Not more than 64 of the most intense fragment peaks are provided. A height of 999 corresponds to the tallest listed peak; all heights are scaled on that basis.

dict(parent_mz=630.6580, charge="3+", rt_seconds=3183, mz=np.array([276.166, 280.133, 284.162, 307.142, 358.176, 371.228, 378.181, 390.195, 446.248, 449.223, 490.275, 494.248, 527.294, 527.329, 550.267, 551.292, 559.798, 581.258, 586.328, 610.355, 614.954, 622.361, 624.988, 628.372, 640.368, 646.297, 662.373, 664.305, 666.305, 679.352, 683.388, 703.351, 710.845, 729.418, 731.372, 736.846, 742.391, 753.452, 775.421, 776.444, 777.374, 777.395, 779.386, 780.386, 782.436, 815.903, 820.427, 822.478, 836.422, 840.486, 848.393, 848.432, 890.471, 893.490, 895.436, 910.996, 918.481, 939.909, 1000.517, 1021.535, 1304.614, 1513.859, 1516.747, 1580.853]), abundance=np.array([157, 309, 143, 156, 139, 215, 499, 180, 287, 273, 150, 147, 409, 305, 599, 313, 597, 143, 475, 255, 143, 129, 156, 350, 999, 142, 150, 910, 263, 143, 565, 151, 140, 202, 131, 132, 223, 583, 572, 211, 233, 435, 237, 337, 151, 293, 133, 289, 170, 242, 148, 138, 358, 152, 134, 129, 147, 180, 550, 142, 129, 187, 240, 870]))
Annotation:
ion	m/z
y2+	307.14
y3+	378.18
y4+	449.22
y5+	550.27
y6+	664.31
y7+	777.40
y8+	890.47
b3+	371.23
b6+	640.37
b7+	753.45
b8+	840.49
b9+	1000.52
y6-H2O+	646.30
y13-NH3++	703.35
y15-H2O++	815.90
b5-H2O++	276.17
b6-H2O+	622.36
b8-H2O+	822.48
precursor-NH3+++	624.99
internal NTAA	358.18
Interpretation: KLEPTALSC[+57.0215]ILNTAAC[+57.0215]K [near certain]
Modifications: carbamidomethylation on C9 and carbamidomethylation on C16
Molecular formula: C80H140N22O26S2
Calculated mass: 1888.9751 Da
Precursor error: -12.1 ppm
Intensity explained: 40%
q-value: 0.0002
Precursor neutral mass: 1888.952 Da
Residues the ladder does not order: K1-E3, P4-A6, C16-K17

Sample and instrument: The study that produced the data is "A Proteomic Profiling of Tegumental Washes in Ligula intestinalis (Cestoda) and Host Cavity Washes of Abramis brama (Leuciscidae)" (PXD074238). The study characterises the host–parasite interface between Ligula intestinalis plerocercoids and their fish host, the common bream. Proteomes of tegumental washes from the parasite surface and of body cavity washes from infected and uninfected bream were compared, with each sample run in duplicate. Recorded for this sample: extract: PBS wash with protease inhibitors. enzyme=trypsin. MS used: timsTOF Pro.